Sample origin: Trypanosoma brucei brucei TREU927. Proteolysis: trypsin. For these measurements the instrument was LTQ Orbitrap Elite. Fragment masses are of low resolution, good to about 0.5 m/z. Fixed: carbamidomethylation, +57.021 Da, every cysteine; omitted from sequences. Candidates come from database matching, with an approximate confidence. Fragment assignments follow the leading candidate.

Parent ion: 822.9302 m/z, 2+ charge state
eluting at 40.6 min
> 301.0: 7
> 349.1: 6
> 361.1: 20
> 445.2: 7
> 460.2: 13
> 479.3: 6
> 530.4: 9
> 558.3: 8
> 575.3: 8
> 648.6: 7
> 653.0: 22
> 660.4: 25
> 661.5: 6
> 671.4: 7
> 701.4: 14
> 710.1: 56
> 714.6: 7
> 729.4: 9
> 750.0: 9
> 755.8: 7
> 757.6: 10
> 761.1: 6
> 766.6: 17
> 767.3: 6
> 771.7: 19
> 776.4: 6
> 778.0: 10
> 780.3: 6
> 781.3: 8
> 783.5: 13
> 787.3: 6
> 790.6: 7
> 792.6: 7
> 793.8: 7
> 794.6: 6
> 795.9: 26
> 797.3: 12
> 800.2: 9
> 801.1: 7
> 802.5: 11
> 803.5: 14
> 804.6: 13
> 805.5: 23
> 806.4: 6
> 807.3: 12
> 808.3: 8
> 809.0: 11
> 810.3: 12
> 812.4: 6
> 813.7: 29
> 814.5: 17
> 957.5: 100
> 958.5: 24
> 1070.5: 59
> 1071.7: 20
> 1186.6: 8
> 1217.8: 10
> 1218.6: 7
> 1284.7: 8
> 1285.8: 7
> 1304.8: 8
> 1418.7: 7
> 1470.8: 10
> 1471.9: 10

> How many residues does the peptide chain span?
Residues: 14.

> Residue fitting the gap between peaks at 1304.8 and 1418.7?
Gap of 113.9 observed, consistent with residue mass 114.0 for asparagine (N).

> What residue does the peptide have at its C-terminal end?
R (arginine).

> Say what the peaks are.
y8: 957.5
y9: 1070.5
y12(2+): 710.1
y6: 660.4
y8 M+1: 958.5
y11(2+): 653.0
y3: 361.1
y9 M+1: 1071.7
y13(2+): 766.6
y4: 460.2
b7-H2O: 807.3
y10: 1217.8
b13: 1470.8
b13 M+1: 1471.9
b5-NH3: 558.3
y11: 1304.8
b5: 575.3
b11: 1284.7
b11 M+1: 1285.8
y12: 1418.7
b6-NH3: 671.4
y10 M+1: 1218.6
y6 M+1: 661.5
y8(2+): 479.3

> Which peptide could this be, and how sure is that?
ILNSFLHCSLVADR - confident, 99%

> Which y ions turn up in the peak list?
y3, y4, y6, y8, y9, y10, y11, y12 and y13.

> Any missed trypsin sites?
No.

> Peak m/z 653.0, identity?
What appears at m/z 653.0 is y11(2+), namely the last 11 residues (SFLHCSLVADR), charge 2+.

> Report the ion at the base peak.
m/z 957.5 is assigned as y8, that is, the last 8 residues (HCSLVADR), charge 1+.